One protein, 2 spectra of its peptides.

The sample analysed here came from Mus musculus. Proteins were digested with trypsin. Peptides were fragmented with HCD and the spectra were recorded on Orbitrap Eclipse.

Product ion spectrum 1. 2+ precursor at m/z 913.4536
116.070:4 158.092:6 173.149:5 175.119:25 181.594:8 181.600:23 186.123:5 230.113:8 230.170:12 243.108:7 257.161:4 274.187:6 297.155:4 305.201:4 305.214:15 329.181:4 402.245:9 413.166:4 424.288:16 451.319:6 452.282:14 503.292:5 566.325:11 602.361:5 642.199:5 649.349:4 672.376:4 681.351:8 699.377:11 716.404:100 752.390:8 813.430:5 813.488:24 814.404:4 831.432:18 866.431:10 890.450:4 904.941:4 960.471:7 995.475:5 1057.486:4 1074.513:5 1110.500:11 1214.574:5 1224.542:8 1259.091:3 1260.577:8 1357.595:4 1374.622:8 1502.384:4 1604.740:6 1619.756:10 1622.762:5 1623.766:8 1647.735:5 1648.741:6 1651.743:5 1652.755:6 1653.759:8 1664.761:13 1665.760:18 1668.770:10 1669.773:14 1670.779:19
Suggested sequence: [TMTpro]-FNS[Formyl]ANEDNVTQVR
Estimated confidence: strong
Peak identities: 175.12 y1 | 274.19 y2 | 402.25 y3 | 503.29 y4 | 602.36 y5 | 716.40 y6 | 831.43 y7 | 960.47 y8 | 1074.51 y9 | 1260.58 y11 | 1374.62 y12 | 452.28 b1 | 566.33 b2 | 681.35 b3 | 752.39 b4 | 866.43 b5 | 995.48 b6 | 1110.50 b7 | 1224.54 b8 | 158.09 y1-NH3 | 257.16 y2-NH3 | 699.38 y6-NH3 | 814.40 y7-NH3 | 1057.49 y9-NH3 | 1357.60 y12-NH3 | 424.29 a1 | 904.94 parent-NH3²⁺ | 230.11 int(TQ) | 329.18 int(VTQ) | 305.21 intact tag

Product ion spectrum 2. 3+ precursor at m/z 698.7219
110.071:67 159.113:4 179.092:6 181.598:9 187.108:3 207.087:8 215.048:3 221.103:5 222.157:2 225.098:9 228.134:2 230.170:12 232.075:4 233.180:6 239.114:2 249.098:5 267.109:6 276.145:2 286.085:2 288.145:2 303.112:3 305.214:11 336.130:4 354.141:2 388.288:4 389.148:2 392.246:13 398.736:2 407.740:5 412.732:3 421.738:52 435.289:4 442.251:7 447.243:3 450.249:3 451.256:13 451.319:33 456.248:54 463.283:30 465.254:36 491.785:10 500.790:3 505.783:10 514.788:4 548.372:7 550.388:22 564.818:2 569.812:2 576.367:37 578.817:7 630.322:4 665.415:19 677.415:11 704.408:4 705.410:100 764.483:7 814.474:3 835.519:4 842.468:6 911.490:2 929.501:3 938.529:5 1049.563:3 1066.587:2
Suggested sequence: [TMTpro]-SALEHSVQCAVDVK[TMTpro]
Estimated confidence: very strong
Peak identities: 451.32 y1 | 550.39 y2 | 665.42 y3 | 764.48 y4 | 835.52 y5 | 938.53 y6 | 1066.59 y7 | 392.25 b1 | 463.28 b2 | 576.37 b3 | 705.41 b4 | 842.47 b5 | 421.74 b5²⁺ | 929.50 b6 | 465.25 b6²⁺ | 514.79 b7²⁺ | 578.82 b8²⁺ | 630.32 b9²⁺ | 1049.56 y7-NH3 | 412.73 b5-H2O²⁺ | 911.49 b6-H2O | 456.25 b6-H2O²⁺ | 505.78 b7-H2O²⁺ | 569.81 b8-H2O²⁺ | 435.29 a2 | 548.37 a3 | 677.42 a4 | 814.47 a5 | 159.11 int(SV-CO) | 187.11 int(SV) | 207.09 int(HS-H2O) | 225.10 int(HS) | 228.13 int(VQ) | 232.08 int(QC) | 239.11 int(EH-CO) | 249.10 int(EH-H2O) | 267.11 int(EH) | 303.11 int(QCA) | 336.13 int(EHS-H2O) | 354.14 int(EHS) | 389.15 int(CAVD) | 110.07 immonium H | 305.21 intact tag

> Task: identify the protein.
Catalase (Cat, P24270).

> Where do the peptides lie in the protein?
SALEHSVQCAVDVK (417-430), FNSANEDNVTQVR (432-444).

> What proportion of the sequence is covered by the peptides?
27 of the 527 residues, or 5%.